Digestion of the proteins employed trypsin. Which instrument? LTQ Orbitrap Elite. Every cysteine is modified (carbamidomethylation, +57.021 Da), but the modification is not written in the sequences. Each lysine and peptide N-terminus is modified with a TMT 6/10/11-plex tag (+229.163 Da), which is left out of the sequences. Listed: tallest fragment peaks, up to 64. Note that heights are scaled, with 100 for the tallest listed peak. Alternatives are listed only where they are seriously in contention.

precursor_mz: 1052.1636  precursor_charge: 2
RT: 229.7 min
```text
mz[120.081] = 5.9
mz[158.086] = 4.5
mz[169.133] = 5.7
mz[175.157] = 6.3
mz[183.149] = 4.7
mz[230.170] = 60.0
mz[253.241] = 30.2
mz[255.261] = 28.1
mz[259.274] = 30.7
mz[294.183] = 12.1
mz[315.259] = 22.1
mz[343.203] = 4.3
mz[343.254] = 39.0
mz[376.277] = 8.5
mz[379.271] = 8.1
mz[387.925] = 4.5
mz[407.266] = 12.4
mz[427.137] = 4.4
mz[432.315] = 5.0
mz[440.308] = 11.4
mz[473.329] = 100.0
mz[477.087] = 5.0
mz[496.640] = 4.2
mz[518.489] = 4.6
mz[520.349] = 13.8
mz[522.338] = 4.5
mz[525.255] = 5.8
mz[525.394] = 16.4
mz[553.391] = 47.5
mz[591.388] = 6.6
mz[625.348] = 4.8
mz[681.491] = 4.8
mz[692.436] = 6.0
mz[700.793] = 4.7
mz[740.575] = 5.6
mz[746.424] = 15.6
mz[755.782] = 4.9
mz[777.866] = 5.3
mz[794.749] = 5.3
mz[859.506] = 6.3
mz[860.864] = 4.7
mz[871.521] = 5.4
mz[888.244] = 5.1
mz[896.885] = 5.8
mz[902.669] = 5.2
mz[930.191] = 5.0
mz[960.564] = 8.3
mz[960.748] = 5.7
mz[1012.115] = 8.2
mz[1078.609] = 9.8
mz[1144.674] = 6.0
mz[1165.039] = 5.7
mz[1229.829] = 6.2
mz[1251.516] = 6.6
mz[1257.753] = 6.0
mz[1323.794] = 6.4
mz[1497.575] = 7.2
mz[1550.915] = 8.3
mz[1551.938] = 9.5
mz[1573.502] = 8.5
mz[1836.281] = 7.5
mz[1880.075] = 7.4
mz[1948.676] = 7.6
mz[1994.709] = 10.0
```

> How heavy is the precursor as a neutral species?
2102.313 Da, obtained as 2 × (m/z − 1.00728).

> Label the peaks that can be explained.
y2 473.33
cleaved tag 230.17
b3 553.39
b1 343.25
a1 315.26
a3 525.39
y5 746.42
int PPVLL 520.35
int LPPV 407.27
int PPV 294.18
b2 440.31
y1 376.28
y7 960.56
y13 1550.92
int PPVLLA 591.39
y6 859.51
y9 1144.67
y10 1257.75

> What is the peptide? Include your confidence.
LPLPPVLLATLGTDPK
Reliability: very strong
Alternative assignments: none found

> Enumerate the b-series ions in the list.
b1, b2 and b3.

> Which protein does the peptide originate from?
Cytosolic nonspecific dipeptidase (MGAL_10B086191, A0A8B6FDT4), residues 128 to 143.

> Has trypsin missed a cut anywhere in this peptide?
No site was missed.

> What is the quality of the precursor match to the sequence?
+0.3 ppm, based on a calculated m/z of 1052.1633.